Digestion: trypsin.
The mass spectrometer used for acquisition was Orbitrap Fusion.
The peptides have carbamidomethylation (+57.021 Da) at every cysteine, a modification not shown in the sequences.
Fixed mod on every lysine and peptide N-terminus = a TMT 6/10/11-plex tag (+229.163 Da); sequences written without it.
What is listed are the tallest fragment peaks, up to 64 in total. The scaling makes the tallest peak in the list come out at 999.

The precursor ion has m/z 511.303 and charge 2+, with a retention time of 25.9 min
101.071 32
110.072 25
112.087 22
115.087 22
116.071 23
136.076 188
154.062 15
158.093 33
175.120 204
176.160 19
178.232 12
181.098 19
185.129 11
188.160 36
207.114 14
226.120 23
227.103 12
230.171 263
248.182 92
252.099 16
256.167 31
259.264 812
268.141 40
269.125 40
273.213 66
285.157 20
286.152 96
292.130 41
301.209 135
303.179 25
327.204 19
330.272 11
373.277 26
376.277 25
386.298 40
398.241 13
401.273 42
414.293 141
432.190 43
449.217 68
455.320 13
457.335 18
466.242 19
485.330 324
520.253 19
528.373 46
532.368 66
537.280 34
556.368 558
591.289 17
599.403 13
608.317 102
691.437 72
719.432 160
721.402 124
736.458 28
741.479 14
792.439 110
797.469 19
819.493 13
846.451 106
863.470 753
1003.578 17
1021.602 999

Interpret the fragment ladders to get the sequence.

Given a precursor m/z of 511.303 and a charge of 2+, the neutral mass equals 1020.591 Da.

y ions read from the C-terminal end; the starting point is water plus a proton (19.018):
y1 175.120: +156.102 = R
y2 303.179: +128.059 = Q
y3 466.242: +163.063 = Y
y4 537.280: +71.038 = A
y5 608.317: +71.037 = A
y6 721.402: +113.085 = L/I
Delta mass, final y ion to intact peptide (MH+): 300.20 = A with the terminal +229.16

The b series goes from the N-terminus, and its starting value is a proton (1.007):
b1 301.209: +300.202 = A with the terminal +229.16
b2 414.293: +113.084 = L/I
b3 485.330: +71.037 = A
b4 556.368: +71.038 = A
b5 719.432: +163.064 = Y
Step from the final b ion to the whole peptide (MH+ - H2O): 284.16 = a gap (could be Q + R, in either order)

The spectrum is assigned to AIAAYQR, calculated mass 1020.592 Da. The mass differences alone cannot distinguish L from I.

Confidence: secure, 99%
Annotated peaks:
101.071: immonium Q
112.087: immonium R-NH3
136.076: immonium Y
158.093: y1-NH3
175.120: y1
230.171: tag ion
256.167: IAA internal
273.213: a1
286.152: y2-NH3
301.209: b1
303.179: y2
386.298: a2
414.293: b2
449.217: y3-NH3
457.335: a3
466.242: y3
485.330: b3
520.253: y4-NH3
528.373: a4
537.280: y4
556.368: b4
591.289: y5-NH3
608.317: y5
691.437: a5
719.432: b5
721.402: y6
1021.602: precursor